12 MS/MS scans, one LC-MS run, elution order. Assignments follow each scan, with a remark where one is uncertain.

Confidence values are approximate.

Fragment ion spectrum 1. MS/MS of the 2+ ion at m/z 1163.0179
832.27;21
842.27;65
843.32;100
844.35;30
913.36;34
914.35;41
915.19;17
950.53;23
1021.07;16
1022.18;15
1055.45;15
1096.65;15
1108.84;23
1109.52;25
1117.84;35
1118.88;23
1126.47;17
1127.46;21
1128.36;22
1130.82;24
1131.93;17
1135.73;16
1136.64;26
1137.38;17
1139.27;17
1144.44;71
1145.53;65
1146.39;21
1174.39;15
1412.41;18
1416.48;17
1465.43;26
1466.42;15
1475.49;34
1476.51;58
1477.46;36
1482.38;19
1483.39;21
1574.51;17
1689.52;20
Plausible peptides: {"YGQDATN(+0.98)VGDEGGFAPNIQENK": "likely, 75%", "YGQ(+0.98)DATNVGDEGGFAPNIQENK": "long shot, 5%", "something else": "long shot, 20%"}
Measured neutral mass: 2324.021 Da
Assigned peaks (top candidate):
832.27 b8-H2O
842.27 y7
913.36 y8
1174.39 y11
1412.41 b14
1465.43 b15-H2O
1475.49 y14
1483.39 b15
1574.51 y15
1689.52 y16

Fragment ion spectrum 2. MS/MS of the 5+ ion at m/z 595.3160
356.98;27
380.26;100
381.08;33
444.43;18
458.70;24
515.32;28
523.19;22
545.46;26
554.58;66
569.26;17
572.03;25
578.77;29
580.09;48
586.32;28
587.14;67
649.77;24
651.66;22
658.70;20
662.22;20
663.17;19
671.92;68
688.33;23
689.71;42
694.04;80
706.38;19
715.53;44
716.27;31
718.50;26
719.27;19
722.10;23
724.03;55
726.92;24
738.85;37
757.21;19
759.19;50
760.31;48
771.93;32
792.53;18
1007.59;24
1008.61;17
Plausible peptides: {"SLNDHHVLLEGTLLKPN(+0.98)MVTPGSENKK": "likely, 70%", "SLNDHHVLLEGTLLKPNMVTPGSEN(+0.98)KK": "long shot, 5%", "something else": "long shot, 25%"}
Measured neutral mass: 2971.544 Da
Assigned peaks (top candidate):
380.26 y7²⁺
458.70 b8²⁺
580.09 b10²⁺
662.22 y6
706.38 b13-H2O²⁺
715.53 b13²⁺
716.27 y13²⁺
738.85 b20³⁺
757.21 y21³⁺
759.19 y7
771.93 b14²⁺
1007.59 b18²⁺

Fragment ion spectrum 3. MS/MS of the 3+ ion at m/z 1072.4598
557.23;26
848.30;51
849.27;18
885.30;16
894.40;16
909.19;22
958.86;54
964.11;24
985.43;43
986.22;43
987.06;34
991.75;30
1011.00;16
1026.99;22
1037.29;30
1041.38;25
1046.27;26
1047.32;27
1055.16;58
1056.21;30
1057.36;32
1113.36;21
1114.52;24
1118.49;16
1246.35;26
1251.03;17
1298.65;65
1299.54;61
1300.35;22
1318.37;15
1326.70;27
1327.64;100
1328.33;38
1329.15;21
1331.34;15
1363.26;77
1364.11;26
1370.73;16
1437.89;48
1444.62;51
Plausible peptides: {"WAAYAGPGGWNDPDMLEVGN(+0.98)GGMTYHEYR": "toss-up, 50%", "something else": "toss-up, 50%"}
Measured neutral mass: 3214.358 Da
Assigned peaks:
557.23 y9²⁺
885.30 y24³⁺
985.43 y17²⁺
1113.36 y9
1114.52 b11-NH3
1246.35 b12
1298.65 y23²⁺
1326.70 b13-NH3 or y24²⁺

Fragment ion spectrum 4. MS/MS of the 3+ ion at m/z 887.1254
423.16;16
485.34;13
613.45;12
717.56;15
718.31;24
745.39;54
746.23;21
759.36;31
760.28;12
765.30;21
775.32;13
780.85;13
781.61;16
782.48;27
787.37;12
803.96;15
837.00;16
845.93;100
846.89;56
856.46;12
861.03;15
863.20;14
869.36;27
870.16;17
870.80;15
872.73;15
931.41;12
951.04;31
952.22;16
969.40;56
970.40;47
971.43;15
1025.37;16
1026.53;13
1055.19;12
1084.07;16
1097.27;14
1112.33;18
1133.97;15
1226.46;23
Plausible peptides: {"HGNGQPEWFGPLIQ(+0.98)QPLPSTVLSR": "toss-up, 55%", "HGN(+0.98)GQPEWFGPLIQQPLPSTVLSR": "long shot, 15%", "HGNGQPEWFGPLIQQ(+0.98)PLPSTVLSR": "long shot, 15%", "something else": "long shot, 15%"}
Measured neutral mass: 2658.354 Da
Assigned peaks (top candidate):
485.34 y9²⁺
717.56 b13²⁺
759.36 y7
760.28 y7+i
775.32 y14²⁺
803.96 y15²⁺
837.00 b15-H2O²⁺
845.93 b15²⁺
951.04 b17²⁺
969.40 y9
1025.37 a9
1133.97 b21-H2O²⁺
1226.46 y11

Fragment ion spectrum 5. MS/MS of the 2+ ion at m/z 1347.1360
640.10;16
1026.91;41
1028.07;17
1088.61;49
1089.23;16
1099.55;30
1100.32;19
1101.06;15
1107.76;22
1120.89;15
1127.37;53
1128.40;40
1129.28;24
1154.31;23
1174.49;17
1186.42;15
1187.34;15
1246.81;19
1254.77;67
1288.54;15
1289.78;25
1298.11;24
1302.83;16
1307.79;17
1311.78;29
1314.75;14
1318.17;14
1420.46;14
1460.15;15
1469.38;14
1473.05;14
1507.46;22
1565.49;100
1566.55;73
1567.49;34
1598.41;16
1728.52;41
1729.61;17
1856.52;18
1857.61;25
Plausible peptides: {"WPLGWPVGAYPGPQGPYYC(+57.02)GVGADK isolated at M+1": "likely, 75%", "something else": "long shot, 25%"}
Measured neutral mass: 2692.257 Da (M+1 peak)
Assigned peaks:
640.10 b5
1026.91 y20²⁺
1127.37 b10
1128.40 b10+i
1129.28 y10
1186.42 y11
1565.49 y15
1566.55 y15+i
1728.52 y16
1729.61 y16+i
1856.52 y18
1857.61 y18+i

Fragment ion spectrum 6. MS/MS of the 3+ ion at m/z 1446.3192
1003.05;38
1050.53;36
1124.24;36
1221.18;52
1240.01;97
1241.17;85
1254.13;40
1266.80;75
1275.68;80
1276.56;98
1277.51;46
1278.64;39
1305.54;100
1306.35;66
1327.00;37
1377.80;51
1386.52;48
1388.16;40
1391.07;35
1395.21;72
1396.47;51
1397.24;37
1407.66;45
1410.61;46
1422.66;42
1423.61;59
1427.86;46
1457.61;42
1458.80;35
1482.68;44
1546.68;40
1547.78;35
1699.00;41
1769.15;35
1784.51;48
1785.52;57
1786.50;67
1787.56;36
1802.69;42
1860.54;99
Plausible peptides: no confident match
Measured neutral mass: 4335.936 Da

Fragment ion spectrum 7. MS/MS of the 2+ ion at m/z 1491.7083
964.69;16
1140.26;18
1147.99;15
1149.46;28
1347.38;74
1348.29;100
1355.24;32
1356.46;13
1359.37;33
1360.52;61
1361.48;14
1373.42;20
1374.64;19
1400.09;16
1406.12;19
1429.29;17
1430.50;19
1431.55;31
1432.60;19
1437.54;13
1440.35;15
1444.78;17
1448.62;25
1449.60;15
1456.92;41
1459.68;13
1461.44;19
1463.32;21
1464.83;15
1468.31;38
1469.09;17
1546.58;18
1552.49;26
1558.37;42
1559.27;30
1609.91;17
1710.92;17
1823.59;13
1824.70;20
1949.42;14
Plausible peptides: {"TAGGPFYITSYDYDAPIDEYGLLSQPK isolated at M+1": "toss-up, 50%", "something else": "toss-up, 50%"}
Measured neutral mass: 2981.402 Da (M+1 peak)
Assigned peaks:
1140.26 b11-H2O
1149.46 y10
1348.29 y23²⁺
1359.37 y12
1430.50 y13
1823.59 y16

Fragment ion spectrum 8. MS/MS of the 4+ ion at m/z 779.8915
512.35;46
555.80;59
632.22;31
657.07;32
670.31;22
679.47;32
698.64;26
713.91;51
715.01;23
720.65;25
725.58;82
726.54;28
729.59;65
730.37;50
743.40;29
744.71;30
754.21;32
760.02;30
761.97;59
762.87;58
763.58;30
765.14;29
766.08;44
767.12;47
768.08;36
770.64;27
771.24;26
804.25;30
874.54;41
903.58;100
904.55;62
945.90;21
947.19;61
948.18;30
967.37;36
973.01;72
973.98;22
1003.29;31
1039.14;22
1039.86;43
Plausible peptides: unknown
Measured neutral mass: 3115.537 Da

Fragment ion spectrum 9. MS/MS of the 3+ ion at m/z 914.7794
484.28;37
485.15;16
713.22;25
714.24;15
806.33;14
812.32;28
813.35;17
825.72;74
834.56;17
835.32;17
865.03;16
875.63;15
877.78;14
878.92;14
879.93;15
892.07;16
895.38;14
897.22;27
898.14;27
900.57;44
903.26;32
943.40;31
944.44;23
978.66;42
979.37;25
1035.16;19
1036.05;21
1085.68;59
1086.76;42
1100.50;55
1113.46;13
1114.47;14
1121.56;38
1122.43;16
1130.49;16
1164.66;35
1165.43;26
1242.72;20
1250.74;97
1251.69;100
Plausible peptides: {"LEGDSATIQVYEETAGLMVNDPVLR + a sodium ion in place of a proton (+21.982 Da) (site open)": "very likely, 90%"}
Measured neutral mass: 2741.316 Da
Assigned peaks:
484.28 y4
485.15 y4+i
713.22 y6
714.24 y6+i
806.33 b15-H2O²⁺
812.32 y7
813.35 y7+i
865.03 y15²⁺
897.22 b9-H2O
900.57 b17²⁺
943.40 y8
944.44 y8+i
978.66 y17²⁺
1035.16 y18²⁺
1085.68 y19²⁺
1113.46 y10
1121.56 y20²⁺
1130.49 b21²⁺
1164.66 y21²⁺
1250.74 y23²⁺

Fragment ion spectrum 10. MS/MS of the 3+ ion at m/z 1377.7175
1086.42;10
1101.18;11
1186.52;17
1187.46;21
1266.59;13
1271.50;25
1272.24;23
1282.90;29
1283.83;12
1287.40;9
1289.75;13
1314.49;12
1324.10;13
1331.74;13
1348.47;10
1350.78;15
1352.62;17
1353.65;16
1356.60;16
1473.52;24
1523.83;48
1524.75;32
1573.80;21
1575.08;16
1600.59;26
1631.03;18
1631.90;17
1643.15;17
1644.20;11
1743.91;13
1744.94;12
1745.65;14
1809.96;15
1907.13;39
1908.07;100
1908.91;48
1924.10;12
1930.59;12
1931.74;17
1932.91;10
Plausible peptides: {"M(+15.99)GIPVEEVDVPVVGGHAGITILPLFSQ(+0.98)ATPAANLSEEDLK": "long shot, 25%", "M(+15.99)GIPVEEVDVPVVGGHAGITILPLFSQATPAAN(+0.98)LSEEDLK": "long shot, 15%", "something else": "toss-up, 60%"}
Measured neutral mass: 4130.131 Da
Assigned peaks (top candidate):
1186.52 y11
1272.24 y37³⁺
1287.40 y12
1473.52 b29²⁺
1523.83 y30²⁺
1573.80 y31²⁺
1631.03 y32²⁺
1907.13 y37²⁺
1931.74 y18
1932.91 y18+i

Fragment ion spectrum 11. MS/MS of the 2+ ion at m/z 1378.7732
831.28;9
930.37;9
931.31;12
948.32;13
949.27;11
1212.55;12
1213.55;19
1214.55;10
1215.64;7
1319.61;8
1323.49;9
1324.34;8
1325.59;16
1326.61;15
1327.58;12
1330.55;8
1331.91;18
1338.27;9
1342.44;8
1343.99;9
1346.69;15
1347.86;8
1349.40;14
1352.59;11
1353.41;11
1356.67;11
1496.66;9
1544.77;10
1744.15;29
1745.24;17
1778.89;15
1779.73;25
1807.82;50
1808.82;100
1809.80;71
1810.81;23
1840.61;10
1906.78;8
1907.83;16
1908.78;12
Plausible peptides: {"SIESVGLYVPGGTAVLPSTALMLAIPAK isolated at M+1": "toss-up, 60%", "something else": "toss-up, 40%"}
Measured neutral mass: 2755.532 Da (M+1 peak)
Assigned peaks:
831.28 b8-H2O
930.37 b9-H2O
931.31 b9-NH3
948.32 b9
1212.55 y12
1213.55 y25²⁺
1325.59 y13
1326.61 y13+i
1807.82 y19
1906.78 y20

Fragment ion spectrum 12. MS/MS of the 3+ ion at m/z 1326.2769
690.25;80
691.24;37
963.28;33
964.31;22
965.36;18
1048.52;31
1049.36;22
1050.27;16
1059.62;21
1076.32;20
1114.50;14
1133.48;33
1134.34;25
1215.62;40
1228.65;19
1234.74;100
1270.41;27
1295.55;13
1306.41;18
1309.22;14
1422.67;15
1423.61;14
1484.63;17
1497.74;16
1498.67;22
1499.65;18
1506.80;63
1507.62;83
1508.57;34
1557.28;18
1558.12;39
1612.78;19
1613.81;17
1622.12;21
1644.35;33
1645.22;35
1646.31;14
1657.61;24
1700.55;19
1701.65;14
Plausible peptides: {"YLGPFSAQTPSYLTGEFPGDYGWDTAGLSADPEAFAR plus a sodium ion in place of a proton (+21.982 Da), site not determined": "toss-up, 40%", "something else": "toss-up, 60%"}
Measured neutral mass: 3975.809 Da
Assigned peaks:
690.25 y6
691.24 y6+i
963.28 y9
964.31 y9+i
1048.52 y20²⁺
1076.32 y10
1133.48 y11
1134.34 y11+i
1295.55 b12-NH3
1422.67 b26²⁺
1497.74 y28-H2O²⁺
1498.67 b28-H2O²⁺ or a14
1506.80 y28²⁺
1507.62 b28²⁺
1557.28 y29²⁺
1644.35 b31²⁺
1700.55 y32²⁺

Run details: Protease for the digest: trypsin. Fragmentation = CID. Fragments were measured at unit resolution, so match them within 0.5 m/z.